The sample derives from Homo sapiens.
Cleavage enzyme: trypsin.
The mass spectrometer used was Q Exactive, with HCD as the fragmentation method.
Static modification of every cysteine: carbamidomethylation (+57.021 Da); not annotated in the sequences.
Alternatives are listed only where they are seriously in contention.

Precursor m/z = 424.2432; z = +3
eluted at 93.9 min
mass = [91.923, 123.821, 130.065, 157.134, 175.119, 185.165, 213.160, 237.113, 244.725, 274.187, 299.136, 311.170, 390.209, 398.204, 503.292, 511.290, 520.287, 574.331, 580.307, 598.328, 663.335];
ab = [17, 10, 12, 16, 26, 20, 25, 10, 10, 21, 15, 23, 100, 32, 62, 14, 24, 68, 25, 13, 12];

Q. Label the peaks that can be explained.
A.
| m/z | ion |
|---|---|
| 175.119 | y1 |
| 390.209 | y3 |
| 503.292 | y4 |
| 574.331 | y5 |
| 299.136 | b3 |
| 398.204 | b4 |
| 511.290 | b5 |
| 580.307 | b6-H2O |
| 185.165 | int. VL-CO |
| 213.160 | int. VL |
| 311.170 | int. PNV |

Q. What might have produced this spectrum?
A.
1. SPNVLSVALSQR 99%

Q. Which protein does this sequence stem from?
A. Hypoxia-inducible factor 1-alpha (HIF1A, Q16665), residues 687 to 698.

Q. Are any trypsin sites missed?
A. No site was missed.

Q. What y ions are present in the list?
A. y1, y3, y4 and y5.